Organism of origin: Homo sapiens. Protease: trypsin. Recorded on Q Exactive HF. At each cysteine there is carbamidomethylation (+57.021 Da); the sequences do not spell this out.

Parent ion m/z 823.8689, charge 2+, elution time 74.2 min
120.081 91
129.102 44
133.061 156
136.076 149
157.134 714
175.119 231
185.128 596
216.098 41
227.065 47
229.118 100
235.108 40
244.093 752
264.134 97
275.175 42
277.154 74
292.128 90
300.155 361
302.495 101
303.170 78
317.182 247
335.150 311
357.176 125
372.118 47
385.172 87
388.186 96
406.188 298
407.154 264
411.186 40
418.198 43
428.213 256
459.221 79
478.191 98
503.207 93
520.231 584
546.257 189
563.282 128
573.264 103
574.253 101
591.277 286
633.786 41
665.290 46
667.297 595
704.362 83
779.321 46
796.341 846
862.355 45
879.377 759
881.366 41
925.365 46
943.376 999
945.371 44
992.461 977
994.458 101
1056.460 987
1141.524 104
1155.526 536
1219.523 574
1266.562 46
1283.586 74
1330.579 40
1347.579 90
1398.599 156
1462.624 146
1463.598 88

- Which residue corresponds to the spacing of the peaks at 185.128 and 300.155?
  Subtraction gives 115.027, which matches the residue mass of aspartate (D) (115.027).

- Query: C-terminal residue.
  R = arginine.

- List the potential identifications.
  ALDQYLM[Oxidation]EFNACR
Confidence: 99%

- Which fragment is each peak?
  175.12 y1
335.15 y2
406.19 y3
520.23 y4
667.30 y5
796.34 y6
943.38 y7
1056.46 y8
1219.52 y9
1347.58 y10
185.13 b2
300.16 b3
428.21 b4
591.28 b5
704.36 b6
503.21 y4-NH3
779.32 y6-NH3
879.38 y7-CH4SO
925.37 y7-H2O
992.46 y8-CH4SO
1155.53 y9-CH4SO
1283.59 y10-CH4SO
665.29 y10-H2O++
411.19 b4-NH3
573.26 b5-H2O
574.25 b5-NH3
157.13 a2
563.28 a5
216.10 int DQ-CO
229.12 int LD
244.09 int DQ
264.13 int QY-CO
277.15 int YL
292.13 int QY
357.18 int LDQ
407.15 int DQY
120.08 imm F
136.08 imm Y